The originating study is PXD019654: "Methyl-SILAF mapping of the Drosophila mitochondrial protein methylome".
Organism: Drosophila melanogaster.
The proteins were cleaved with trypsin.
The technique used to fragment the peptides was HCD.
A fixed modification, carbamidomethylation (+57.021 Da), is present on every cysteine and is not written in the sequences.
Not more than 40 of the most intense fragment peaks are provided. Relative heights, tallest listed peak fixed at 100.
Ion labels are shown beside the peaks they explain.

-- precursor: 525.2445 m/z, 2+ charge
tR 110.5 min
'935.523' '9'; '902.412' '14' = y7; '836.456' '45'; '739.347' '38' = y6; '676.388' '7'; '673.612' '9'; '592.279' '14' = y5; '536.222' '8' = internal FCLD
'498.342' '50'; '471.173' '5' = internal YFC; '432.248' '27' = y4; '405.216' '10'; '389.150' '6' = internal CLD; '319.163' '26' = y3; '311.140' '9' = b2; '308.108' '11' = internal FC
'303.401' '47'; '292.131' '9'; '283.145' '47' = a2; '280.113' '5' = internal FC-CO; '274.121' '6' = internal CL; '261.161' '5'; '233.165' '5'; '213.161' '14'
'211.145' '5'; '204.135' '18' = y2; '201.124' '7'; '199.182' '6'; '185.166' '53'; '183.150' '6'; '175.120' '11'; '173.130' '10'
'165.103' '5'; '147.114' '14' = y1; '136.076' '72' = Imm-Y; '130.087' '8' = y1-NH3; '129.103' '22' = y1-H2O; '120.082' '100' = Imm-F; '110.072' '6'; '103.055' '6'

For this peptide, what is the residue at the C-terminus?
Lysine, written K.

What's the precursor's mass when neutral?
Multiplying (m/z − 1.00728) by 2 gives a neutral mass of 1048.474 Da.

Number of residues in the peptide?
The peptide is 8 residues long.

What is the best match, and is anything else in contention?
FYFCLDGK (prob. 99%)

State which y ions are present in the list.
y1, y2, y3, y4, y5, y6 and y7.

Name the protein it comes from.
RE16426p (CG6403, Q8SZ55), residues 45 to 52 (other genes whose proteins hold it: 1).